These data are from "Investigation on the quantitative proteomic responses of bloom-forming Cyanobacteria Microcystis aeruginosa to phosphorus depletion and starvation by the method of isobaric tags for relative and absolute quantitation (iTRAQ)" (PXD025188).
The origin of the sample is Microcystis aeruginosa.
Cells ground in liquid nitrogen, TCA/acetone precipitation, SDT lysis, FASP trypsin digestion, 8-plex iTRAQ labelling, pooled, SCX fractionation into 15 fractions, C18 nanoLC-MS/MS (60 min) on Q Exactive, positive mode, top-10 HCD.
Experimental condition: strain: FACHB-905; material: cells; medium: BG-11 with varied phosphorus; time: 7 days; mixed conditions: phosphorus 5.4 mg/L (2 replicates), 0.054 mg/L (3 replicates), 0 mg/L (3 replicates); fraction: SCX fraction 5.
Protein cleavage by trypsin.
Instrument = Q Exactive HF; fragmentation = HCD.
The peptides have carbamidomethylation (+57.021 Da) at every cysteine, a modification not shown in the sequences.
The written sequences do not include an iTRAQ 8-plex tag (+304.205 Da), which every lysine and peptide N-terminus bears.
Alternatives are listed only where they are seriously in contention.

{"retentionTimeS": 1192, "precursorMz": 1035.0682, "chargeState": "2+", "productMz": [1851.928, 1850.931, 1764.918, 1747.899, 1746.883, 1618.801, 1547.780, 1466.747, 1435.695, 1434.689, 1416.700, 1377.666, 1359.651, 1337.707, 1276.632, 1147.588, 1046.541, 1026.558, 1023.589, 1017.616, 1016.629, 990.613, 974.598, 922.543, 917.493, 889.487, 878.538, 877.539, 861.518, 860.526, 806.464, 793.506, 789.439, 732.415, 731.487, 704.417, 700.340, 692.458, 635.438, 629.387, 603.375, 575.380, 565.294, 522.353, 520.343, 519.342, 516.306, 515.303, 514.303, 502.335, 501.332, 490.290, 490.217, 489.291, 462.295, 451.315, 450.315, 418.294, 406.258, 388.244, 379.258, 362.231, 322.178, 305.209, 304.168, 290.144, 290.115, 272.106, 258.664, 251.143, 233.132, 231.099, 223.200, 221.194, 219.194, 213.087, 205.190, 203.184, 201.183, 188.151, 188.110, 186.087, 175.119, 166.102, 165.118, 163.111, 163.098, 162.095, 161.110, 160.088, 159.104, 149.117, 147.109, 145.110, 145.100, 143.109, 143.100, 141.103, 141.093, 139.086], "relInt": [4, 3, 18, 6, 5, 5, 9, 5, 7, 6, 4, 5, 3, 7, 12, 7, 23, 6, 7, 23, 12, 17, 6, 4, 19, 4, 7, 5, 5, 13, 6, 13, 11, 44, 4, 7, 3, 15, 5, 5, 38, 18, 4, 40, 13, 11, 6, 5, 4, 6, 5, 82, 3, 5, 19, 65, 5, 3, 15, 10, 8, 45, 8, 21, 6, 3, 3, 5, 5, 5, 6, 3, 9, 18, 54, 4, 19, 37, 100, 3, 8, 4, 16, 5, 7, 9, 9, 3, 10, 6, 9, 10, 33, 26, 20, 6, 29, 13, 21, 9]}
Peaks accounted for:
305.209,cleaved tag
362.231,b1+
451.315,y1+
462.295,a2+
490.290,b2+
522.353,y2+
575.380,a3+
603.375,b3+
635.438,y3+
692.458,y4+
704.417,a4+
732.415,b4+
789.439,b5+
793.506,y5+
917.493,b6+
922.543,y6+
1023.589,y7+
1026.558,prec-NH3++
1046.541,b7+
1147.588,b8+
1276.632,b9+
1337.707,y10+
1359.651,b10-H2O+
1377.666,b10+
1416.700,b11-H2O+
1434.689,b11+
1435.695,b11+ isotope
1466.747,y11+
1547.780,b12+
1618.801,b13+
Match: GQIEGQETETGIAK - 99%
Monoisotopic mass: 2068.1262 Da
Share of listed intensity explained: 41%
Cleavages seen: 13 of 13
From protein: Elongation factor G (fus, B0JSE1)
Precursor neutral mass: 2068.122 Da
Order taken from the database: none